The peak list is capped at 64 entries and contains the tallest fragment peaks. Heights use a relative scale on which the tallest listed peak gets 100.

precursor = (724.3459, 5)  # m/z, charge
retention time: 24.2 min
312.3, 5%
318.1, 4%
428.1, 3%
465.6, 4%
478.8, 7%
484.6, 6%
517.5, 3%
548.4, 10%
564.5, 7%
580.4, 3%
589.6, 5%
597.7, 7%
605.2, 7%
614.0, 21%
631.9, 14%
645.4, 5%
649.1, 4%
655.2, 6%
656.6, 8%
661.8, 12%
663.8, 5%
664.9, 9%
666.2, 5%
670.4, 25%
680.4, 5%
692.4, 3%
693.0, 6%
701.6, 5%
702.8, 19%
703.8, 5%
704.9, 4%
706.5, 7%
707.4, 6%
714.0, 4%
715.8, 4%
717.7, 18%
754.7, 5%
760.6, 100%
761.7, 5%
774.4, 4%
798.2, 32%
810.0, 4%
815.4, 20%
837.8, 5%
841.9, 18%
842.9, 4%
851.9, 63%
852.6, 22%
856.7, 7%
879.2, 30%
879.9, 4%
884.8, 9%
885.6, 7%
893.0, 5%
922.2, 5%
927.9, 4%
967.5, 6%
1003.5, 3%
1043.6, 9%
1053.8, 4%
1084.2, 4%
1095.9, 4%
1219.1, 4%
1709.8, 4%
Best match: DVM[+15.9949]QNHLLQMLC[+57.0215]LVAME[+14.0157]KPASTNSDDVRDEK, very low, 25%; else DVM[+15.9949]QNHLLQMLC[+57.0215]LVAMEK[+14.0157]PASTNSDDVRDEK, very low, 5%; else none of these, medium, 70%
Marked peaks (best match): {"b9^2": 548.4, "b10^2": 614.0, "b11^2": 670.4, "y13^2": 717.7, "y20^3": 760.6, "y21^3": 798.2, "y22^3 or b22-18^3": 841.9, "b14^2": 856.7, "y23^3": 884.8, "b8": 967.5, "y18^2": 1003.5, "y27^3": 1043.6}

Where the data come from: organism=Homo sapiens. Sample conditions: strain: HEK293T; material: Flag-immunopurified G6PD from cells; genotype: G6PD site-specific acetyl-lysine K432; extract: in-gel trypsin digest of G6PD band. enzyme=trypsin. Fragmentation by CID; spectra measured on LTQ Orbitrap. The fragment scans are low resolution (about ±0.5 m/z).